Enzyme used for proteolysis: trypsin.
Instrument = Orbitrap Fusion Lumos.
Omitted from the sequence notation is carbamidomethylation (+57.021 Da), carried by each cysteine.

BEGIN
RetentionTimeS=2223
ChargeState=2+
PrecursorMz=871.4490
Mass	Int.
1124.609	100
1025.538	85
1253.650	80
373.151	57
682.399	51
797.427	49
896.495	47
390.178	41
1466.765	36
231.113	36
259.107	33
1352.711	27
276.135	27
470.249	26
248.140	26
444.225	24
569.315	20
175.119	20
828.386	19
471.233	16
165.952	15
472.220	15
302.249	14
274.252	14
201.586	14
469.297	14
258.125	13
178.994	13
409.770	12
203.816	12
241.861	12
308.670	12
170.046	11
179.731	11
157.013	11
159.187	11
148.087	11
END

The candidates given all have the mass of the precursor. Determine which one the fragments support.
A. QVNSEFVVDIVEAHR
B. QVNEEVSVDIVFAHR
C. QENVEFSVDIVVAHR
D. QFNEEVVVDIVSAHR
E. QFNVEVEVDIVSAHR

E

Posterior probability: 0.99
Ion assignments:
ion	m/z
y1	175.119
a2	248.140
b2-H2O	258.125
b2-NH3	259.107
b2	276.135
b3-NH3	373.151
b3	390.178
y4	470.249
b4-H2O	471.233
b4-NH3	472.220
y5	569.315
y6	682.399
y7	797.427
b7-H2O	828.386
y8	896.495
y9	1025.538
y10	1124.609
y11	1253.650
y12	1352.711
y13	1466.765